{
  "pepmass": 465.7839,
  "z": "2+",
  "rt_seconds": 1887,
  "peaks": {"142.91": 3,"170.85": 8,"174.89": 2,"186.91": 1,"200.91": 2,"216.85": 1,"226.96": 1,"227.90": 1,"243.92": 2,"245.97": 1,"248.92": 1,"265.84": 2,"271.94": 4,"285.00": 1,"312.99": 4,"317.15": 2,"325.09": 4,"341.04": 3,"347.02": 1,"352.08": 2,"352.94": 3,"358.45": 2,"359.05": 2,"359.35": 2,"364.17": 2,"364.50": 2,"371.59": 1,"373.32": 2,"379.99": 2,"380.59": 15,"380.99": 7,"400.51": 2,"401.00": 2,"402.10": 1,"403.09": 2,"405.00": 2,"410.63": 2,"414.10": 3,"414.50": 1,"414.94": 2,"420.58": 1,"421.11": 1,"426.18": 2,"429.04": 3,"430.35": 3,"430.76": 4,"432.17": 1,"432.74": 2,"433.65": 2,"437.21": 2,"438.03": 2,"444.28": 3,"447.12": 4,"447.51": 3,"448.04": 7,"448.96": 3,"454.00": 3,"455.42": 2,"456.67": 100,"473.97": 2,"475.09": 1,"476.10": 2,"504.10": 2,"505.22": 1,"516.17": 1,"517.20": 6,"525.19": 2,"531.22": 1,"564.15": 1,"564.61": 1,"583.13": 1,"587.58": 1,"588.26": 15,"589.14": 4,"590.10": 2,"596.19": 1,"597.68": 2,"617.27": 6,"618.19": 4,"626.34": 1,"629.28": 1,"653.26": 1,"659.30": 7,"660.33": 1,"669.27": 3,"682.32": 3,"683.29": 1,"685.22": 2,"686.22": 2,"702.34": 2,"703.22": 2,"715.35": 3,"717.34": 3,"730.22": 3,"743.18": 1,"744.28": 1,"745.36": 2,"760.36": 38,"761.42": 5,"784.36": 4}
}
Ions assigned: 325.09 -> b4-H2O+, 380.59 -> y8++, 414.10 -> b5+, 456.67 -> p-H2O++, 517.20 -> y5+, 588.26 -> y6+, 589.14 -> y6+ M+1, 659.30 -> y7+, 660.33 -> y7+ M+1, 685.22 -> b8+, 760.36 -> y8+, 761.42 -> y8+ M+1, 784.36 -> b9+
Proposed sequence: AVTAASLAVK, probability 99%
Formula: C41H75N11O13; Intensity explained: 52%; Order not fixed by the main ion series: A1-V2, S6-A8

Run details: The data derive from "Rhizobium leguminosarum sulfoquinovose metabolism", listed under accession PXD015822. Derived from Rhizobium cf. leguminosarum. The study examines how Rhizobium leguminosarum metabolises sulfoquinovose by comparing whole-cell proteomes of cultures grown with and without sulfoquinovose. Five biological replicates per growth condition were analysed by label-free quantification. Sample conditions: material: whole cell lysate; treatment: sulfoquinovose. The sample was digested using trypsin. These are CID spectra acquired on LTQ Orbitrap Elite. Fragment masses are of low resolution, good to about 0.5 m/z.